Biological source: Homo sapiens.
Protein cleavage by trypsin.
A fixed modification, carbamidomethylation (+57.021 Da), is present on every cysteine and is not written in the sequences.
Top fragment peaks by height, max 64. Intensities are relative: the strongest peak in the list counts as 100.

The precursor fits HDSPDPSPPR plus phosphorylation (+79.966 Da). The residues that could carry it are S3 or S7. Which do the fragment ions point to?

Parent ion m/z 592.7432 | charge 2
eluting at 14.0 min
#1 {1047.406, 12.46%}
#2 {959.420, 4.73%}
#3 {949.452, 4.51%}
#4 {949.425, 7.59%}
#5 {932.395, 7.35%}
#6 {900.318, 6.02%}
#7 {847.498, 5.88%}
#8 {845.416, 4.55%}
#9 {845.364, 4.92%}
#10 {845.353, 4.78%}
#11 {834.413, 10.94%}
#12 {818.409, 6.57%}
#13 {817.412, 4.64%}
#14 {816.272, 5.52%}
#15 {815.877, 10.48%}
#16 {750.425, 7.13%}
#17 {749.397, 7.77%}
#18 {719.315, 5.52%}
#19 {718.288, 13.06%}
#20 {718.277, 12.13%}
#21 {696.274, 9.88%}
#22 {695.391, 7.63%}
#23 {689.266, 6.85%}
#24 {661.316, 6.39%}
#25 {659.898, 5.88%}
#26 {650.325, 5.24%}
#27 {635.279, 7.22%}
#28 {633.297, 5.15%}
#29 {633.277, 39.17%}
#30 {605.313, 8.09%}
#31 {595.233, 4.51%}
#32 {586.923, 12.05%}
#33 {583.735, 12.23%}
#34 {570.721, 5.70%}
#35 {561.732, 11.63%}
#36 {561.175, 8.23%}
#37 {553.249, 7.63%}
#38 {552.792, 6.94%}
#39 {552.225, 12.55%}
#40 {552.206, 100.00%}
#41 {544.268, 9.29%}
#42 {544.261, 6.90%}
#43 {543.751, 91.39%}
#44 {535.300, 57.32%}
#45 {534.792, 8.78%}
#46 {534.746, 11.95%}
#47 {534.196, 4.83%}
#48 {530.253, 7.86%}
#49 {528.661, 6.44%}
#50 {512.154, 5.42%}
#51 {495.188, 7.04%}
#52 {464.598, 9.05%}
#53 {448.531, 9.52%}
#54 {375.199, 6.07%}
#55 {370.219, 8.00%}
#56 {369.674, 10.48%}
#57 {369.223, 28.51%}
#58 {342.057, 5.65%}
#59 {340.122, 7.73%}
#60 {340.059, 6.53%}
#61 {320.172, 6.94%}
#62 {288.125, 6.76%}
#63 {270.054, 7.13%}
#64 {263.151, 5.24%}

Localized to S7: HDSPDPS(ph)PPR. The modification must be on S7, not on S3, to fit b3 at 340.122, b5 at 552.206 and y5 at 633.277.

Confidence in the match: secure, 99%
Annotation: b3 at 340.122 | y3 at 369.223 | b5-H2O at 534.196 | y5-H3PO4 at 535.300 | precursor-H3PO4(2+) at 543.751 | b5 at 552.206 | precursor-H2O(2+) at 583.735 | y5 at 633.277 | y6-H3PO4 at 650.325 | b7-H3PO4 at 718.277 | b7 at 816.272 | y8-H3PO4 at 834.413 | y7 at 845.353 | y8 at 932.395 | y9-H3PO4 at 949.425 | y9 at 1047.406